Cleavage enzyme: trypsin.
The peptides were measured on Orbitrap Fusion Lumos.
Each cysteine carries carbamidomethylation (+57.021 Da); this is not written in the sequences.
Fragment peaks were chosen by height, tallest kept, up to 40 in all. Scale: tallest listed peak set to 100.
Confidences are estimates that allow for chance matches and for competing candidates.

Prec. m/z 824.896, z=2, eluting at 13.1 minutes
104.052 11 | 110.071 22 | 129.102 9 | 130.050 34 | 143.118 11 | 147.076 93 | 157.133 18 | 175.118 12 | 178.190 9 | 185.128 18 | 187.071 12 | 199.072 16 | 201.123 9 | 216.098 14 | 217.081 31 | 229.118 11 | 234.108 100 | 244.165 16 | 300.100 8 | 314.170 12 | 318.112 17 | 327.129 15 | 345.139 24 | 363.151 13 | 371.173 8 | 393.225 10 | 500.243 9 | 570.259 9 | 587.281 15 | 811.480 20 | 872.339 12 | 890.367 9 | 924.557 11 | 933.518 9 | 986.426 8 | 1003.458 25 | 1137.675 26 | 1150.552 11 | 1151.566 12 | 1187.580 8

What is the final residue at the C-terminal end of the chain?
The residue is glutamine (Q).

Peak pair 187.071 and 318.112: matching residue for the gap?
A difference of 131.041 is observed; it matches methionine (M), residue mass 131.040.

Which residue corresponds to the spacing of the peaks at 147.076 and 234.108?
The spacing comes out at 87.032. That corresponds to serine (S), residue mass 87.032.

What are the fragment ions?
147.076: y1 +Q
234.108: y2 +S
363.151: y3 +E
187.071: b2 +EG
318.112: b3 +M
890.367: b9
1003.458: b10 +L
1187.580: b12 +LA
130.050: y1-NH3
216.098: y2-H2O
217.081: y2-NH3
345.139: y3-H2O
300.100: b3-H2O
986.426: b10-NH3
157.133: internal-LA-CO
185.128: internal-LA
201.123: internal-VE-CO
229.118: internal-VE
104.052: Imm-M

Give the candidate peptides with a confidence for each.
EGMVSSGQNLLAVESQ
Estimated confidence: 99%
Not ruled out: none close

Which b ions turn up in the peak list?
b2, b3, b9, b10 and b12.

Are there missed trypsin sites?
There are none.

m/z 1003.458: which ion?
The annotation at m/z 1003.458 is b10, which stands for the first 10 residues (EGMVSSGQNL), charge 1+.